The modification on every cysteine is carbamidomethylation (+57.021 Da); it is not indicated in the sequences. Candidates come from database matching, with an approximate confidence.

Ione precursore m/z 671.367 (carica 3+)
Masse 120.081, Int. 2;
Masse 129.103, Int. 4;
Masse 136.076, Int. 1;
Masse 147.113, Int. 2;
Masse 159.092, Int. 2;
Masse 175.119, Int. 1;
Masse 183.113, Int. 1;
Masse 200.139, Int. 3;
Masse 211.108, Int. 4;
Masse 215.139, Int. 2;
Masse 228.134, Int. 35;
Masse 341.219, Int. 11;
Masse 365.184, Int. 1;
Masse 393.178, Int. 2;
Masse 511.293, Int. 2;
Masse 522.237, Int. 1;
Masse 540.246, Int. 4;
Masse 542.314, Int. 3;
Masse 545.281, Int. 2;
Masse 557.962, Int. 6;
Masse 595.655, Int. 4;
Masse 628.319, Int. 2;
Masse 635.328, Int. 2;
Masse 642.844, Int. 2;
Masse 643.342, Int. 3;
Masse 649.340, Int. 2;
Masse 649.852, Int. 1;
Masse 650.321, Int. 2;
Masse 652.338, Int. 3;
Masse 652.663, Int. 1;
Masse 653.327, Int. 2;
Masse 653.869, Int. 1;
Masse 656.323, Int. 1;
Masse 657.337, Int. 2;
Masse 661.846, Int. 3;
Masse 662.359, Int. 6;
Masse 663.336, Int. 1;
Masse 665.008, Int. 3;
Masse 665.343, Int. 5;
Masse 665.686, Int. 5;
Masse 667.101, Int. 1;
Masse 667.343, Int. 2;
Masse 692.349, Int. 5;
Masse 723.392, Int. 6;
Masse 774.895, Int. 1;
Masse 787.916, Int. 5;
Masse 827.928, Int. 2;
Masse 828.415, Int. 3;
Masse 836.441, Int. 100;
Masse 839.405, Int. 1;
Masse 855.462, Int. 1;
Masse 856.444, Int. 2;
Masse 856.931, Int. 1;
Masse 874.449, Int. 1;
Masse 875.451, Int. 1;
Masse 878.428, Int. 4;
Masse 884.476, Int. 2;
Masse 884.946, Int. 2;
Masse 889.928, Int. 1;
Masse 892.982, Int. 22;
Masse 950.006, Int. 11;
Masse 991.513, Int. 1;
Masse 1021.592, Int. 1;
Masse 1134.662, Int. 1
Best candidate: INLPEARVQIWFQNQR
Reliability: almost certain
Elemental formula: C91H142N28O24
Calculated mass: 2011.0752 Da
Share of listed intensity explained: 74%
Bonds covered: 11 of 15
Peak annotations: 175.119 y_1 | 545.281 y_4 | 692.349 y_5 | 878.428 y_6 | 991.513 y_7 | 723.392 y_11^2+ | 787.916 y_12^2+ | 836.441 y_13^2+ | 557.962 y_13^3+ | 892.982 y_14^2+ | 595.655 y_14^3+ | 950.006 y_15^2+ | 228.134 b_2 | 341.219 b_3 | 511.293 b_9^2+ | 1134.662 b_10 | 855.462 b_14^2+ | 827.928 y_13-NH3^2+ | 884.476 y_14-NH3^2+ | 211.108 b_2-NH3 | 200.139 a_2 | 665.686 parent-NH3^3+ | 120.081 immonium F | 159.092 immonium W

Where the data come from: Experimental condition: run type: standard. Method used for fragmentation: HCD. These are synthetic peptides, not a digest.